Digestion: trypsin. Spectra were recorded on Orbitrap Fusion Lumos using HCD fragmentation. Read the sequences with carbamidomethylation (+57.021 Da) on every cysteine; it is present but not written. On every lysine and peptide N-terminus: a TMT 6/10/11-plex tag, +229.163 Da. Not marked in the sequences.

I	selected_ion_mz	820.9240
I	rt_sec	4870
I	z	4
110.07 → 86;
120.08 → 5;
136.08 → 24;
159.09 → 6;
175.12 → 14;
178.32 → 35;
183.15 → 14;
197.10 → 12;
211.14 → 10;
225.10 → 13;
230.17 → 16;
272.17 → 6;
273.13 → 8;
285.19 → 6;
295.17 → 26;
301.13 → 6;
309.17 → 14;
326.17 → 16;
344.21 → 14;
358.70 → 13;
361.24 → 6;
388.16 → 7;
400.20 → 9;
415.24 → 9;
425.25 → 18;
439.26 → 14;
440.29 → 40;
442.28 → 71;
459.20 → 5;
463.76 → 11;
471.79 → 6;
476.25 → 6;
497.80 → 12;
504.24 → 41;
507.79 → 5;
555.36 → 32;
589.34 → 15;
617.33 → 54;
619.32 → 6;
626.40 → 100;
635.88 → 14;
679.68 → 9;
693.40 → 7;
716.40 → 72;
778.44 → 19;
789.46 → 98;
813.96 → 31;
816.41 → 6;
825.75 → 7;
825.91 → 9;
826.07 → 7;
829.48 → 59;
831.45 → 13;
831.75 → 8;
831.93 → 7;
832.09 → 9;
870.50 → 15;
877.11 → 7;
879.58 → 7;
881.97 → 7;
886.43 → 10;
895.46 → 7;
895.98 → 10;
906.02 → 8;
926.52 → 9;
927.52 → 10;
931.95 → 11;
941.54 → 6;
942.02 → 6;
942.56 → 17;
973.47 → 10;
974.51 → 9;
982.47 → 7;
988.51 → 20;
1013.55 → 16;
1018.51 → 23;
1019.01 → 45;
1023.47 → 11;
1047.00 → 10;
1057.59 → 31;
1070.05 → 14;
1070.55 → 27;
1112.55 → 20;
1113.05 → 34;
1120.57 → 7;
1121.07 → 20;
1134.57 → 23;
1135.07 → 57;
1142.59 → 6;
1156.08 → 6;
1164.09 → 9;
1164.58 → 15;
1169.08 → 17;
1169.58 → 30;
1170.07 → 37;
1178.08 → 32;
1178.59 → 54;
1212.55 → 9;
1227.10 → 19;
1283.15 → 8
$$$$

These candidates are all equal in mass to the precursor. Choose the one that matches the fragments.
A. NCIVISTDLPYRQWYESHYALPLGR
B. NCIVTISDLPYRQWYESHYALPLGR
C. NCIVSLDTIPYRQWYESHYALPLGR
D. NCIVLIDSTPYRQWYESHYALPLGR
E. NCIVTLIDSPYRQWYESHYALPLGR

D
Matching b and y ions: 22 for A, 21 for B, 21 for C, 25 for D and 21 for E.

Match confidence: almost certain
Fragment annotation:
mz,ion
110.07,imm(H)
136.08,imm(Y)
159.09,imm(W)
175.12,y1
183.15,LP-CO internal
197.10,SH-CO internal
211.14,LP internal
225.10,SH internal
230.17,intact tag
273.13,HY-CO internal
301.13,HY internal
344.21,b1
388.16,SHY internal
425.25,y4-NH3
442.28,y4
459.20,SHYA internal
463.76,y8²⁺
476.25,a2
504.24,b2
555.36,y5
589.34,a3
617.33,b3
626.40,y6
716.40,b4
789.46,y7
816.41,prec-H2O⁴⁺
829.48,b5
831.45,b12²⁺
926.52,y8
927.52,y8+i
942.56,b6
988.51,b14²⁺
1013.55,y9
1018.51,y16²⁺
1019.01,y16²⁺+i
1057.59,b7
1070.05,b15²⁺
1070.55,b15²⁺+i
1112.55,y18²⁺
1113.05,y18²⁺+i
1134.57,b16²⁺
1135.07,b16²⁺+i
1142.59,y10
1169.08,b17-H2O²⁺
1169.58,b17-NH3²⁺
1170.07,y19²⁺
1178.08,b17²⁺
1178.59,b17²⁺+i
1283.15,y21²⁺